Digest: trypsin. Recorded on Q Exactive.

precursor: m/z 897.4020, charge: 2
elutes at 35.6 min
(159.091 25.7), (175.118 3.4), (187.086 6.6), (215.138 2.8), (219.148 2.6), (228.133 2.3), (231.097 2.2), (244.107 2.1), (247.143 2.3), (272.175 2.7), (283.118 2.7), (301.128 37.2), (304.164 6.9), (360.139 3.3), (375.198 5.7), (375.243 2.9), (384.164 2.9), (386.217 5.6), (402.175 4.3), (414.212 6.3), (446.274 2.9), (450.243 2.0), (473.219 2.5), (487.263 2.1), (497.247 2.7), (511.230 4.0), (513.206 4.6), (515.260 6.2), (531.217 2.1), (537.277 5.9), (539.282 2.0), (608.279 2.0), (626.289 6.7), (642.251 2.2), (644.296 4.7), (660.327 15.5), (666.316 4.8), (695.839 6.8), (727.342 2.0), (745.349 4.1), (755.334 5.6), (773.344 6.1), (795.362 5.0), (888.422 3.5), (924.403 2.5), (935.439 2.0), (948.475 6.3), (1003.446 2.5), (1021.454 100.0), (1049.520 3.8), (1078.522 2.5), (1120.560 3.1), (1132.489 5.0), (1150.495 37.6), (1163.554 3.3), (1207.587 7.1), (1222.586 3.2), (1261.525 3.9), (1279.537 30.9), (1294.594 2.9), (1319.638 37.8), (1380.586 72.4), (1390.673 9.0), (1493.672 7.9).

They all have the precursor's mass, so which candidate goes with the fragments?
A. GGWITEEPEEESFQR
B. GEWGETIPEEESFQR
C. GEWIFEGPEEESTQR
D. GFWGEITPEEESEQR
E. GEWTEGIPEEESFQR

Selected: A, GGWITEEPEEESFQR.

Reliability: very strong, 99%
Peak assignments:
159.091	immonium W
175.118	y1
215.138	internal IT
231.097	internal TE
244.107	internal GW
283.118	b3-H2O
301.128	b3
360.139	internal TEE
386.217	a4
414.212	b4
450.243	y3
473.219	internal ITEE
487.263	a5
497.247	b5-H2O
511.230	y8++
515.260	b5
537.277	y4
626.289	b6-H2O
644.296	b6
666.316	y5
745.349	a7
755.334	b7-H2O
773.344	b7
795.362	y6
924.403	y7
1003.446	y8-H2O
1021.454	y8
1132.489	y9-H2O
1150.495	y9
1261.525	y10-H2O
1279.537	y10
1380.586	y11
1493.672	y12